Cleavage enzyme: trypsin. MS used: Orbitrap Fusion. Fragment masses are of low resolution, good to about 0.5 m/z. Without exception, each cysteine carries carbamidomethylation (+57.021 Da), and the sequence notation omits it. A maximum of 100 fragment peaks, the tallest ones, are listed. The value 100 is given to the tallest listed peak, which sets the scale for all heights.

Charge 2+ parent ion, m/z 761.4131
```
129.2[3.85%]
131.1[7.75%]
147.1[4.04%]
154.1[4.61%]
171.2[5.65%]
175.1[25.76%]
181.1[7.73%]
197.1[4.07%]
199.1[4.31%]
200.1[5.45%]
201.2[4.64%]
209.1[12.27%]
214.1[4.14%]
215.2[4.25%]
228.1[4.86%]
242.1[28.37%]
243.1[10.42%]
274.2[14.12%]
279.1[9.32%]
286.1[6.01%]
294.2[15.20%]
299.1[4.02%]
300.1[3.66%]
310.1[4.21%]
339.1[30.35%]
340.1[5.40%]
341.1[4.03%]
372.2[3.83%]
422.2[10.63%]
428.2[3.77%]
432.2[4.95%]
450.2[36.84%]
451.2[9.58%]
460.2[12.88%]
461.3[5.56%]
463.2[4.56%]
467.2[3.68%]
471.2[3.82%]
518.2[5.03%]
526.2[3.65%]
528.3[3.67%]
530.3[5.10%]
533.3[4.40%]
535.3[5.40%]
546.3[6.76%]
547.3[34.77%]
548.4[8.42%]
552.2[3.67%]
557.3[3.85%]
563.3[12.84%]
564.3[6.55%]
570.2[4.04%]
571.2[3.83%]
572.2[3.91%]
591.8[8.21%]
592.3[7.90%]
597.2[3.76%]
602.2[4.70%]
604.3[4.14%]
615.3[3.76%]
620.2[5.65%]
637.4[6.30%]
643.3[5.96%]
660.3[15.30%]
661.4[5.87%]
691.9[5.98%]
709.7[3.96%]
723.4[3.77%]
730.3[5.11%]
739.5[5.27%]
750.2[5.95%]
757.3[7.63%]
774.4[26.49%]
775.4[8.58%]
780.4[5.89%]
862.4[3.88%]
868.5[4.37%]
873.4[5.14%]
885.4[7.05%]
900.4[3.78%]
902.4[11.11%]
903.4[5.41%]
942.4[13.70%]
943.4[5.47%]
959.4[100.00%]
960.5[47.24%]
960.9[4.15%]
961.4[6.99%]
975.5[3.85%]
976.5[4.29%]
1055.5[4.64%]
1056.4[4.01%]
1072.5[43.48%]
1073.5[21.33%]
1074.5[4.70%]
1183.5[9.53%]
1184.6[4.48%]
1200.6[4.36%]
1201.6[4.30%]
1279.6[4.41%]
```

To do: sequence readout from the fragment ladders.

The precursor is at m/z 761.4131, its charge is 2+, and its neutral mass is 1520.812 Da.

Series: y; read from: C-terminus; start: water plus a proton (19.018):
y1 175.1: +156.1 = R
y2 274.2: +99.1 = V
y3 460.2: +186.0 = W
y4 547.3: +87.1 = S
y5 660.3: +113.0 = L/I
y6 774.4: +114.1 = N
y7 902.4: +128.0 = K/Q
y8 959.4: +57.0 = G
y9 1072.5: +113.1 = L/I
y10 1200.6: +128.1 = K/Q
Whole peptide (MH+) minus the last y ion: 321.2 = a gap that this step does not resolve

Starting from a proton (1.007), the b series reads from the N-terminus:
b2 209.1: +208.1 = maybe A + H; order not shown
b4 450.2: +241.1 = maybe K/Q + L/I; order not shown
b5 563.3: +113.1 = L/I
b6 620.2: +56.9 = G
b8 862.4: +242.2 = maybe E + L/I, or K/Q + N; order not shown
b9 975.5: +113.1 = L/I

Joining the ladders at b 209.1 and y 1200.6: 113.1 = L/I

The steps fix <gap 208.1>L(K/Q)LG(K/Q)NLSWVR, where a mass stands for residues that they leave open. Each L may be isoleucine.

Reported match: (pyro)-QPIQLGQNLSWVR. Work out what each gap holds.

(pyro)-QP weighs 208.085, for the gap of 208.1.
Calculated mass 1520.810 Da; observed 1520.812 Da.

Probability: 99%
Peak annotations:
175.1,y1
181.1,a2
209.1,b2
274.2,y2
294.2,a3
422.2,a4
432.2,b4-H2O
450.2,b4
451.2,b4+i
460.2,y3
530.3,y4-NH3
535.3,a5
546.3,b5-NH3
547.3,y4
548.4,y4+i
563.3,b5
591.8,y10-H2O^2
602.2,b6-H2O
620.2,b6
643.3,y5-NH3
660.3,y5
661.4,y5+i
730.3,b7-H2O
757.3,y6-NH3
774.4,y6
775.4,y6+i
862.4,b8
885.4,y7-NH3
902.4,y7
903.4,y7+i
942.4,y8-NH3
943.4,y8-NH3+i
959.4,y8
960.5,y8+i
975.5,b9
1055.5,y9-NH3
1072.5,y9
1073.5,y9+i
1183.5,y10-NH3
1184.6,y10-NH3+i
1200.6,y10